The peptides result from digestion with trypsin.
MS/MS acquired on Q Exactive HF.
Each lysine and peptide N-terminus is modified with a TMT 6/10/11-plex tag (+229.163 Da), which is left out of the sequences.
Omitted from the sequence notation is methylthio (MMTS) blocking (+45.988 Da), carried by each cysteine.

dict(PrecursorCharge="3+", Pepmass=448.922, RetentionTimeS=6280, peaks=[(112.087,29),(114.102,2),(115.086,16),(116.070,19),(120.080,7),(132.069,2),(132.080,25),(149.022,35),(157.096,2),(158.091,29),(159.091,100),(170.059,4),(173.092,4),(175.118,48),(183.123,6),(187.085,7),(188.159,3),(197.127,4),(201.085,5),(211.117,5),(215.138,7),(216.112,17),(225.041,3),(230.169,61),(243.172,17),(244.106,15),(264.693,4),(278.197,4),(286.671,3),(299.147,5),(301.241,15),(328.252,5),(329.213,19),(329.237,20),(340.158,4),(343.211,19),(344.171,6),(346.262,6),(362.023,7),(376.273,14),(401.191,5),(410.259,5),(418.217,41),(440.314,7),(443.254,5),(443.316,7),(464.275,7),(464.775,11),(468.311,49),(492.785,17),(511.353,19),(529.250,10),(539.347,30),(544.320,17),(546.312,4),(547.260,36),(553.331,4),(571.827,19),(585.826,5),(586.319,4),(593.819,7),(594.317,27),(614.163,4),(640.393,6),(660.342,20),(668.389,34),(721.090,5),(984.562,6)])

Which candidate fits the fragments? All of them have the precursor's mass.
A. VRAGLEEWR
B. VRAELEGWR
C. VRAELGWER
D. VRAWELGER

Which one? B, VRAELEGWR. How many b and y ions does each candidate match? 6 for A, 11 for B, 7 for C and 4 for D.

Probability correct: 99%
Labelled peaks:
y1: 175.118
y3: 418.217
y4: 547.260
y5: 660.342
b1: 329.237
b2^2+: 243.172
b4^2+: 343.211
b6^2+: 464.275
b7: 984.562
b7^2+: 492.785
b8^2+: 585.826
y1-NH3: 158.091
y2-NH3: 344.171
y3-NH3: 401.191
y4-H2O: 529.250
b2-NH3: 468.311
b3-NH3: 539.347
b4-NH3: 668.389
a1: 301.241
internal AE-CO: 173.092
internal AE: 201.085
internal GW-CO: 216.112
internal GW: 244.106
imm(R-NH3): 112.087
imm(W): 159.091
intact tag: 230.169